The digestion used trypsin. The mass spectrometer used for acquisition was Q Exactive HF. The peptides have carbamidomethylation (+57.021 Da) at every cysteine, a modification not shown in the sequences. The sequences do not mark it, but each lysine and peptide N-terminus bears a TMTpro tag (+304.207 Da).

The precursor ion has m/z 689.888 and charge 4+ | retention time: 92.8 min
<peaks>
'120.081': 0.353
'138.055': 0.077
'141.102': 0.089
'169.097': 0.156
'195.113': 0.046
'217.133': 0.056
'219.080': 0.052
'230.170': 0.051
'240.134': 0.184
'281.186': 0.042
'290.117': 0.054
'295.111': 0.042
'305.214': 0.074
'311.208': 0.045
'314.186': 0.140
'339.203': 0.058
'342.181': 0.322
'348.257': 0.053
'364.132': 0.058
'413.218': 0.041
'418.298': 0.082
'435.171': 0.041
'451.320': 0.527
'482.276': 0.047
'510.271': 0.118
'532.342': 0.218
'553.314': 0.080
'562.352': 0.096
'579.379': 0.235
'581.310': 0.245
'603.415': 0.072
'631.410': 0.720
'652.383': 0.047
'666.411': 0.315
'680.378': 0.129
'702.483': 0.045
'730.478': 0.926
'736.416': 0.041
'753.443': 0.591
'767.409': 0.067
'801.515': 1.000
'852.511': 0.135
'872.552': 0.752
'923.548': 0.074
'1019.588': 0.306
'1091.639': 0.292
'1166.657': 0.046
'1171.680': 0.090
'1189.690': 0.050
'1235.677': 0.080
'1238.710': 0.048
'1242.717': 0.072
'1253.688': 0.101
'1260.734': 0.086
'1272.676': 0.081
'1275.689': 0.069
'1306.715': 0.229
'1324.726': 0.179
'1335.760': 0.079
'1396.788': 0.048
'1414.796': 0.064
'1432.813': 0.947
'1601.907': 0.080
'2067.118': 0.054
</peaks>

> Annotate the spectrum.
y(1) +K (451.320), y(2) +Q (579.379), y(3) +S (666.411), y(4) +S (753.443), y(5) +V (852.511), y(6) +A (923.548), y(8) +PA (1091.639), y(9) +F (1238.710), y(10) +P (1335.760), y(11) +P (1432.813), b(1) +I (418.298), b(2) +N (532.342), b(3) +V (631.410), b(4) +V (730.478), b(5) +A (801.515), b(6) +A (872.552), b(7) +M(ox) (1019.588), b(8) +F (1166.657), b(9) +S (1253.688), b(10) +A (1324.726), y(2)-17 (562.352), y(4)-17 (736.416), y(11)-18 (1414.796), b(9)-64 (1189.690), b(9)-18 (1235.677), b(10)-64 (1260.734), b(10)-18 (1306.715), b(13)-64 (1601.907), a(3) (603.415), a(4) (702.483), internal-AP-28 (141.102), internal-AP (169.097), internal-PP (195.113), internal-AM(ox) (219.080), internal-PAA (240.134), internal-AAM(ox) (290.117), internal-M(ox)F (295.111), internal-PAAV (339.203), internal-PPF (342.181), internal-APPF (413.218), internal-PPFPA (510.271), internal-PPFPAA (581.310), F immonium (120.081), whole tag (305.214)

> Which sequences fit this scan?
#1 INVVAAM(ox)FSAPPFPAAVSSQK - very strong

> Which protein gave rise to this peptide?
PH and SEC7 domain-containing protein 1 (Psd, Q9ESQ7), residues 489 to 509; it is shared, with other genes numbering 1.